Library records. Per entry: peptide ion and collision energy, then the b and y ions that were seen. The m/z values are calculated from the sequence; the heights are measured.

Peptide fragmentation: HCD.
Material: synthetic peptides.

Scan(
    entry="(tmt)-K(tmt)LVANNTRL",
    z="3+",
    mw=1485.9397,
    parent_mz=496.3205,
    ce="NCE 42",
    ms2=[(132.102, 80, "y1"), (288.203, 80, "y2"), (294.218, 679, "b1++"), (350.760, 689, "b2++"), (389.251, 110, "y3"), (400.294, 909, "b3++"), (435.812, 539, "b4++"), (492.834, 999, "b5++"), (503.294, 90, "y4"), (549.855, 579, "b6++"), (587.428, 110, "b1"), (600.379, 300, "b7++"), (617.337, 130, "y5"), (688.374, 360, "y6"), (787.442, 390, "y7"), (900.526, 230, "y8")]
)

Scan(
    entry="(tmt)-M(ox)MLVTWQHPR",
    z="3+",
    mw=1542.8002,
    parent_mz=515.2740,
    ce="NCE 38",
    ms2=[(175.119, 240, "y1"), (205.119, 50, "y3++"), (272.172, 529, "y2"), (409.231, 390, "y3"), (412.712, 40, "y6++"), (508.246, 999, "b2"), (537.289, 480, "y4"), (621.330, 649, "b3"), (720.399, 170, "b4"), (723.369, 430, "y5"), (821.446, 130, "b5"), (824.416, 749, "y6"), (923.485, 50, "y7"), (1135.584, 10, "b7")]
)

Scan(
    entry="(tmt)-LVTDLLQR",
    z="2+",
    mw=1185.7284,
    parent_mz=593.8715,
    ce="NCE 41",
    ms2=[(175.119, 470, "y1"), (303.178, 60, "y2"), (343.254, 300, "b1"), (416.262, 40, "y3"), (442.323, 150, "b2"), (529.346, 589, "y4"), (543.370, 60, "b3"), (644.373, 50, "y5"), (658.397, 999, "b4"), (745.420, 80, "y6"), (771.481, 350, "b5"), (844.489, 150, "y7"), (884.565, 90, "b6")]
)

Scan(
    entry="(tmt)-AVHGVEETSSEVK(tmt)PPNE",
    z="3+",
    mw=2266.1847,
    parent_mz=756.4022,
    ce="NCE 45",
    ms2=[(148.060, 30, "y1"), (262.103, 170, "y2"), (269.171, 889, "b3++"), (297.682, 999, "b4++"), (301.207, 549, "b1"), (347.216, 180, "b5++"), (359.156, 450, "y3"), (400.276, 929, "b2"), (411.737, 260, "b6++"), (456.209, 649, "y4"), (476.258, 110, "b7++"), (526.782, 20, "b8++"), (537.335, 300, "b3"), (594.356, 450, "b4"), (693.424, 130, "b5"), (813.467, 50, "y5"), (822.467, 80, "b6"), (951.510, 30, "b7")]
)

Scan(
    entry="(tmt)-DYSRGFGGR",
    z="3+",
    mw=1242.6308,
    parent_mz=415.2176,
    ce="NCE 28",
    ms2=[(175.119, 150, "y1"), (218.619, 80, "y4++"), (232.140, 30, "y2"), (247.130, 30, "y5++"), (289.162, 350, "y3"), (325.180, 50, "y6++"), (345.197, 619, "b1"), (368.696, 60, "y7++"), (376.200, 480, "b4++"), (404.711, 30, "b5++"), (436.230, 100, "y4"), (450.228, 999, "y8++"), (478.245, 40, "b6++"), (493.252, 330, "y5"), (506.756, 90, "b7++"), (508.260, 130, "b2"), (535.267, 220, "b8++"), (595.292, 70, "b3")]
)

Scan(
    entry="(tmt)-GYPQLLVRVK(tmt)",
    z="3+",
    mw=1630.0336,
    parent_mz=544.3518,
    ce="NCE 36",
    ms2=[(287.192, 210, "b1"), (316.226, 40, "y3++"), (365.760, 40, "y4++"), (376.276, 589, "y1"), (450.255, 749, "b2"), (475.344, 619, "y2"), (478.845, 50, "y6++"), (542.874, 30, "y7++"), (547.308, 30, "b3"), (578.856, 360, "b8++"), (591.400, 999, "y8++"), (628.390, 70, "b9++"), (631.445, 70, "y3"), (672.932, 220, "y9++"), (675.366, 929, "b4"), (788.450, 679, "b5"), (843.598, 70, "y5"), (901.534, 260, "b6"), (956.682, 40, "y6"), (1000.603, 90, "b7"), (1084.740, 40, "y7"), (1181.793, 110, "y8")]
)

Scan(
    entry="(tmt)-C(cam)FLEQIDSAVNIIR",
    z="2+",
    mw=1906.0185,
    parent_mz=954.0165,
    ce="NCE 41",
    ms2=[(175.119, 609, "y1"), (288.203, 120, "y2"), (390.201, 999, "b1"), (401.287, 80, "y3"), (515.330, 90, "y4"), (537.269, 569, "b2"), (614.398, 50, "y5"), (650.353, 500, "b3"), (685.436, 80, "y6"), (772.468, 979, "y7"), (779.396, 549, "b4"), (887.495, 140, "y8"), (907.455, 549, "b5"), (1000.579, 90, "y9"), (1020.539, 100, "b6"), (1128.637, 140, "y10"), (1135.566, 190, "b7"), (1222.598, 90, "b8"), (1257.680, 120, "y11"), (1293.635, 60, "b9"), (1370.764, 80, "y12"), (1392.703, 20, "b10"), (1506.746, 20, "b11"), (1517.832, 80, "y13")]
)

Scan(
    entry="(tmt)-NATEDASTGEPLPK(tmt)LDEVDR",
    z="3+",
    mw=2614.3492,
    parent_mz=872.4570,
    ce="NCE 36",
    ms2=[(175.119, 929, "y1"), (290.146, 50, "y2"), (344.213, 310, "b1"), (389.214, 180, "y3"), (415.250, 260, "b2"), (516.298, 200, "b3"), (518.257, 729, "y4"), (600.843, 699, "y8++"), (633.284, 130, "y5"), (645.341, 270, "b4"), (657.385, 30, "y9++"), (705.911, 949, "y10++"), (746.368, 120, "y6"), (760.367, 999, "b5"), (770.433, 40, "y11++"), (798.943, 90, "y12++"), (831.405, 430, "b6"), (849.467, 90, "y13++"), (892.983, 80, "y14++"), (918.437, 300, "b7"), (928.502, 370, "y15++"), (935.502, 90, "b14++"), (986.015, 80, "y16++"), (992.044, 30, "b15++"), (1019.484, 130, "b8"), (1049.557, 250, "b16++"), (1050.536, 170, "y17++"), (1076.506, 210, "b9"), (1101.060, 80, "y18++"), (1103.626, 50, "y7"), (1114.078, 50, "b17++"), (1136.579, 110, "y19++"), (1163.613, 30, "b18++"), (1200.679, 669, "y8"), (1205.548, 669, "b10"), (1221.126, 360, "b19++"), (1302.601, 40, "b11"), (1313.763, 80, "y9"), (1410.815, 350, "y10"), (1415.685, 110, "b12"), (1539.858, 20, "y11"), (1596.879, 60, "y12"), (1697.927, 20, "y13")]
)

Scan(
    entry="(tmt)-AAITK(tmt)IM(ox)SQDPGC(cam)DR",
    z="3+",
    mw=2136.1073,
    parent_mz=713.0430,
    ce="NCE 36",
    ms2=[(175.119, 140, "y1"), (290.146, 10, "y2"), (301.207, 50, "b1"), (372.244, 60, "b2"), (472.321, 80, "b5++"), (485.328, 40, "b3"), (528.863, 70, "b6++"), (586.376, 20, "b4"), (602.380, 20, "b7++"), (604.251, 999, "y5"), (767.439, 180, "b10++"), (847.336, 10, "y7"), (934.368, 20, "y8"), (982.005, 10, "b14++")]
)

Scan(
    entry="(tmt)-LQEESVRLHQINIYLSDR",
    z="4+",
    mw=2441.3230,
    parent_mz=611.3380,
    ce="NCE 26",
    ms2=[(175.119, 250, "y1"), (290.146, 20, "y2"), (343.254, 50, "b1"), (377.178, 210, "y3"), (441.252, 70, "b9+++"), (471.313, 50, "b2"), (483.939, 509, "b10+++"), (490.262, 430, "y4"), (521.633, 110, "b11+++"), (536.303, 80, "b7++"), (559.648, 559, "b12+++"), (592.845, 100, "b8++"), (597.342, 120, "b13+++"), (600.355, 80, "b3"), (651.697, 10, "b14+++"), (653.325, 709, "y5"), (661.375, 999, "b9++"), (689.391, 30, "b15+++"), (718.402, 30, "b16+++"), (725.404, 519, "b10++"), (729.398, 60, "b4"), (764.423, 50, "y12++"), (766.409, 230, "y6"), (781.946, 100, "b11++"), (816.430, 40, "b5"), (838.968, 440, "b12++"), (880.452, 440, "y7"), (895.510, 70, "b13++"), (993.536, 70, "y8")]
)